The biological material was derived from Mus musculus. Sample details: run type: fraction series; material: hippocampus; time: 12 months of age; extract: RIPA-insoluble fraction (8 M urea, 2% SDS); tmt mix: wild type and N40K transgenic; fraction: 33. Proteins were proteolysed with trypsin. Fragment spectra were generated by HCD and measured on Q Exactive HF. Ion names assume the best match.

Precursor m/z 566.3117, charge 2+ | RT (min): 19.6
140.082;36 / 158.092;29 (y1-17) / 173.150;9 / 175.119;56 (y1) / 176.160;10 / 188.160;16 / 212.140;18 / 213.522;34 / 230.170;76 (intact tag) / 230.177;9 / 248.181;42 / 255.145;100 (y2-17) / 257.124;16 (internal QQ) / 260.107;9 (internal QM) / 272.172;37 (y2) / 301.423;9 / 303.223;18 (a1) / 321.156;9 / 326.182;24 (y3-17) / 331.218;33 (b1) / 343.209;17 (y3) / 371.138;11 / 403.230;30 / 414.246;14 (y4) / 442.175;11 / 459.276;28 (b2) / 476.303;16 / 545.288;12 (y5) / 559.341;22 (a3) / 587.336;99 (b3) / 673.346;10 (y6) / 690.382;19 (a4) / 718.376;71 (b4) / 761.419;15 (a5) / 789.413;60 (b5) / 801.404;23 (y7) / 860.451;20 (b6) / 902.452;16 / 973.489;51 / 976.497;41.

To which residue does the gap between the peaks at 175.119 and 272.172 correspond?
A gap of 97.053 fits proline (P), residue mass 97.053.

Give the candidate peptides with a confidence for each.
[+229.1629]-TQQMAAPR
ID confidence: confident